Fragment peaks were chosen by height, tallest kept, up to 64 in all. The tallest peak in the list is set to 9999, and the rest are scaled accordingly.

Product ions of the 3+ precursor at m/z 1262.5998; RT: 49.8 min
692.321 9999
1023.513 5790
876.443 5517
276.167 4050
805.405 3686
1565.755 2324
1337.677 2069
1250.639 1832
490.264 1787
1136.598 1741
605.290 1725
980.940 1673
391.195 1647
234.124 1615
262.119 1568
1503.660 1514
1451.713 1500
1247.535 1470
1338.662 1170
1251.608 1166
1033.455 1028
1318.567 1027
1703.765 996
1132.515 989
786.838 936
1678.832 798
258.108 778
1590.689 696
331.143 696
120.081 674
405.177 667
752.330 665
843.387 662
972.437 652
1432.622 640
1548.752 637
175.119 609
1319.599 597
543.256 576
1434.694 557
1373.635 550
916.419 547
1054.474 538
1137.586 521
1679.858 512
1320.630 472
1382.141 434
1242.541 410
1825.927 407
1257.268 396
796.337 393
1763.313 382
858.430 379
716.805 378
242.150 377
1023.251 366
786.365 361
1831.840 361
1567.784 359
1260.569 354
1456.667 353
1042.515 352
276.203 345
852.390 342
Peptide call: NFSYDYSRVDANASLQEFLNNSNLFAISDVDTR
P(correct): 0.99
Modifications: none; Error: +4.5 ppm; Explained intensity: 88%; Bond coverage: 25 of 32; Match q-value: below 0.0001
Identified fragments:
692.321 9999 <y6>
1023.513 5790 <y9>
876.443 5517 <y8>
276.167 4050 <y2>
805.405 3686 <y7>
1565.755 2324 <y14>
1337.677 2069 <y12>
1250.639 1832 <y11>
490.264 1787 <y4>
1136.598 1741 <y10>
605.290 1725 <y5>
980.940 1673 <b17^2>
391.195 1647 <y3>
234.124 1615 <a2>
262.119 1568 <b2>
1503.660 1514 <b13>
1451.713 1500 <y13>
1247.535 1470 <b10>
1338.662 1170 <unknown>
1251.608 1166 <unknown>
1033.455 1028 <unknown>
1318.567 1027 <b11>
1703.765 996 <b15>
1132.515 989 <b9>
786.838 936 <b14-H2O^2>
1678.832 798 <y15>
258.108 778 <internal QE>
1590.689 696 <b14>
331.143 696 <b3-H2O>
120.081 674 <immonium F>
405.177 667 <internal QEF>
752.330 665 <b13^2>
843.387 662 <b15-H2O^2>
972.437 652 <b17-NH3^2>
1432.622 640 <b12>
1548.752 637 <y14-NH3>
175.119 609 <y1>
1319.599 597 <unknown>
543.256 576 <unknown>
1434.694 557 <y13-NH3>
1373.635 550 <b24-NH3^2>
916.419 547 <b16^2>
1054.474 538 <b18^2>
1137.586 521 <unknown>
1679.858 512 <unknown>
1320.630 472 <y12-NH3>
1382.141 434 <b24^2>
1242.541 410 <unknown>
1825.927 407 <y16>
1257.268 396 <unknown>
796.337 393 <unknown>
1763.313 382 <unknown>
858.430 379 <y8-H2O>
716.805 378 <b12^2>
242.150 377 <internal LQ>
1023.251 366 <unknown>
786.365 361 <unknown>
1831.840 361 <b16>
1567.784 359 <unknown>
1260.569 354 <unknown>
1456.667 353 <unknown>
1042.515 352 <unknown>
276.203 345 <unknown>
852.390 342 <b15^2>

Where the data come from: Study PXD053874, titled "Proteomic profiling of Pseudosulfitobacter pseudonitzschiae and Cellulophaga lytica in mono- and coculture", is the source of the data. Species listed for the study: Cellulophaga lytica and Pseudosulfitobacter pseudonitzschiae. Digested with trypsin. These are HCD spectra acquired on Orbitrap Exploris 480.